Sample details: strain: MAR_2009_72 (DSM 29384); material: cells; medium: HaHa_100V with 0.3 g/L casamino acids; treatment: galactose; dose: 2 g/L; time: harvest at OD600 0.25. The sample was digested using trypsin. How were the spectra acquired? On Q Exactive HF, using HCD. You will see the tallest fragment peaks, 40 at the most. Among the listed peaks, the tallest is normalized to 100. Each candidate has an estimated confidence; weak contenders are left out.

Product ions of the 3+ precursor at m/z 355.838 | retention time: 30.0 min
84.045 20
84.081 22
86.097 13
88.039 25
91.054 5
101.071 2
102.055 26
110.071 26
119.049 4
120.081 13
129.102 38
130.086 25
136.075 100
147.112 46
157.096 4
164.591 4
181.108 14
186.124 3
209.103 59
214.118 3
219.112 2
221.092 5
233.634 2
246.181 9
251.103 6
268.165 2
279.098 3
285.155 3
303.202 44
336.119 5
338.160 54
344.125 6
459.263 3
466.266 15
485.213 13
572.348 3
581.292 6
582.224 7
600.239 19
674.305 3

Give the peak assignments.
y1 +K (147.11); y2 +V (246.18); y3 +G (303.20); y4 +Y (466.27); y4^2+ (233.63); y5 +D (581.29); b2 +HA (209.10); b4 +FE (485.21); b5 +D (600.24); y1-H2O (129.10); y1-NH3 (130.09); b3-H2O (338.16); b5-H2O (582.22); a2 (181.11); int(GV) (157.10); int(AF) (219.11); int(YG) (221.09); int(DY-CO) (251.10); int(DY) (279.10); int(DYG) (336.12); Imm-E-H2O (84.05); Imm-K-NH3 (84.08); Imm-D (88.04); Imm-E (102.06); Imm-H (110.07); Imm-F (120.08); Imm-Y (136.08)

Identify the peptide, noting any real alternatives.
HAFEDYGVK (secure, 99%)

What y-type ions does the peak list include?
y1, y2, y3, y4 and y5.

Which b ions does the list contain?
b2, b4 and b5.